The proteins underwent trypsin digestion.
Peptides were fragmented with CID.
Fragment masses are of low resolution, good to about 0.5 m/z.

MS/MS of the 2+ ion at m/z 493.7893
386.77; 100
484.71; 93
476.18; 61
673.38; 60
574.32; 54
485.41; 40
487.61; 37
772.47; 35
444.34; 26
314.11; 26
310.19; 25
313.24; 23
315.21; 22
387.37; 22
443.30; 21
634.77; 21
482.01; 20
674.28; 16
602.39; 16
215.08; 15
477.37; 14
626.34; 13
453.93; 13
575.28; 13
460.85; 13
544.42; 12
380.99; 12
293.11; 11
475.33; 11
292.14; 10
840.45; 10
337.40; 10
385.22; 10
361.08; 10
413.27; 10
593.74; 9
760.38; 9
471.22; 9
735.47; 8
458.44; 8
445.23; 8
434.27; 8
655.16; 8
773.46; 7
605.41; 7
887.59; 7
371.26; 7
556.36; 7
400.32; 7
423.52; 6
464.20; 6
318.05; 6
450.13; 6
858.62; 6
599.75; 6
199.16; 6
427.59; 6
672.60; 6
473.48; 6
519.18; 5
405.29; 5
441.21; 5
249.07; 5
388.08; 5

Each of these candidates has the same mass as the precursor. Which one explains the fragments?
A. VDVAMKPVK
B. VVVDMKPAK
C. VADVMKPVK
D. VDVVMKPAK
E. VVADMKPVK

Select D (VDVVMKPAK). Matching b and y ions: 13 for A, 11 for B, 7 for C, 16 for D and 8 for E.

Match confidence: 99%
Identified fragments:
315.21 → y3+
443.30 → y4+
574.32 → y5+
673.38 → y6+
337.40 → y6++
772.47 → y7+
386.77 → y7++
887.59 → y8+
444.34 → y8++
215.08 → b2+
314.11 → b3+
413.27 → b4+
840.45 → b8+
556.36 → y5-H2O+
385.22 → a4+ or b7++
484.71 → parent-H2O++
575.28 → y5+ iso1
674.28 → y6+ iso1
773.46 → y7+ iso1